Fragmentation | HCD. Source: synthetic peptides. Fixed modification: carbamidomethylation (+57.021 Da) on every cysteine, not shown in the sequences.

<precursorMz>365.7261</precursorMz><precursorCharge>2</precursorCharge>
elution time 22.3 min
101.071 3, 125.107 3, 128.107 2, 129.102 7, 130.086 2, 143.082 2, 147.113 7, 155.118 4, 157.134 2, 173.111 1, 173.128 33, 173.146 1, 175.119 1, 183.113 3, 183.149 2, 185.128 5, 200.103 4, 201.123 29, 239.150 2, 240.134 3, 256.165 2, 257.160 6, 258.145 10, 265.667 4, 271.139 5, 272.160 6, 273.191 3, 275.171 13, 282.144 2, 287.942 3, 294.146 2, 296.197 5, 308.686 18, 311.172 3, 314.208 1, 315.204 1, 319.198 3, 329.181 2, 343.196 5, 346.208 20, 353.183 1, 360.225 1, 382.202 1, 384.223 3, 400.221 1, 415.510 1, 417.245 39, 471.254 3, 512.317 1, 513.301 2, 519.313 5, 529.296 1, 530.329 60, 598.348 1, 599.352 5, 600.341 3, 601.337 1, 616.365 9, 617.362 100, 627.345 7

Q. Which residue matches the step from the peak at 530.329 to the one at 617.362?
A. For a gap of 87.033, the match is serine (S), with residue mass 87.032.

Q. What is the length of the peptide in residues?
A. It contains 7 residues.

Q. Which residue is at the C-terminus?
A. Residue: lysine (K).

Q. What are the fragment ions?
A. 101.071: imm Q | 129.102: y1-H2O | 130.086: y1-NH3 | 143.082: AA internal | 147.113: y1 | 157.134: LA-CO internal | 173.128: a2 | 183.113: b2-H2O | 185.128: LA internal | 200.103: AQ internal | 201.123: b2 | 256.165: LAA internal | 257.160: y2-H2O | 258.145: y2-NH3 | 265.667: y5(2+) | 271.139: AAQ internal | 272.160: SLA internal | 275.171: y2 | 296.197: b3-H2O | 314.208: b3 | 329.181: y3-NH3 | 343.196: SLAA internal | 346.208: y3 | 384.223: LAAQ internal | 400.221: y4-NH3 | 417.245: y4 | 513.301: y5-NH3 | 530.329: y5 | 599.352: y6-H2O | 600.341: y6-NH3 | 617.362: y6

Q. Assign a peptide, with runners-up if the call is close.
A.
  LSLAAQK, almost certain

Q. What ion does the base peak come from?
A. m/z 617.362 is y6: the last 6 residues (SLAAQK), charge 1+.